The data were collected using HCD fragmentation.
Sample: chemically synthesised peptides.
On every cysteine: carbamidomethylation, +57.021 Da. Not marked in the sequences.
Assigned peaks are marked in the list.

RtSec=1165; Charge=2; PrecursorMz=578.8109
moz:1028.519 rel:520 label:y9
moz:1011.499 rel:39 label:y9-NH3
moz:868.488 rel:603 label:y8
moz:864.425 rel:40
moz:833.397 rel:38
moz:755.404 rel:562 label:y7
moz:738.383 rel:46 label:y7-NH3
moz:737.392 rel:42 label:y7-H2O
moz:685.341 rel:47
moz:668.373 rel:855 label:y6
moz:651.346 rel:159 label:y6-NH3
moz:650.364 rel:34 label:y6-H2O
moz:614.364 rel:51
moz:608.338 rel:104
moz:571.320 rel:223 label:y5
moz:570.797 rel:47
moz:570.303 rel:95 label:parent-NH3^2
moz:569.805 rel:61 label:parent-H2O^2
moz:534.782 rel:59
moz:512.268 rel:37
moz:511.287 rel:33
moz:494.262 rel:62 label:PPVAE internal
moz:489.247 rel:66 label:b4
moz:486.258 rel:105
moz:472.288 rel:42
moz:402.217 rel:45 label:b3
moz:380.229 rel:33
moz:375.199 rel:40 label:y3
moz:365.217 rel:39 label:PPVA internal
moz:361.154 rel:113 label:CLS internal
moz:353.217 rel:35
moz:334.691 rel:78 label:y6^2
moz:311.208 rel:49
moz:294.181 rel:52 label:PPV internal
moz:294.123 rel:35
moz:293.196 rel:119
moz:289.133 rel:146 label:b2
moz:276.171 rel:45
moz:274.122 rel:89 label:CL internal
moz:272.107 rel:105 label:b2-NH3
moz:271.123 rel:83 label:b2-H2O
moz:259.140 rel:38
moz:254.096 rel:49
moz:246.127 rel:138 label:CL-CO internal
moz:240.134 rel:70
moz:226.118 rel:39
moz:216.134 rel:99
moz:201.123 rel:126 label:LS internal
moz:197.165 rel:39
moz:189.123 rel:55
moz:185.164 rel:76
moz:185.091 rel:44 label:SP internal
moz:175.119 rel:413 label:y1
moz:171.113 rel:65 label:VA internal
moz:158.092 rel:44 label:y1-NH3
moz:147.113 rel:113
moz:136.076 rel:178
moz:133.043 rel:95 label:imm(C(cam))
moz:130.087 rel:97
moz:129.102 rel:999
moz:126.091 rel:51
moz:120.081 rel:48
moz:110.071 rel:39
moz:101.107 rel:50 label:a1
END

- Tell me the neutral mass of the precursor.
  Subtract 1.00728 from the m/z and multiply the result by 2: 1155.607 Da.

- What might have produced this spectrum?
  KCLSPPVAER
Certainty: almost certain, 99%

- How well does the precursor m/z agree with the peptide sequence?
  Referenced to the computed m/z of 578.8108, the error is +0.2 ppm.

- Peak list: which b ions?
  b2, b3 and b4.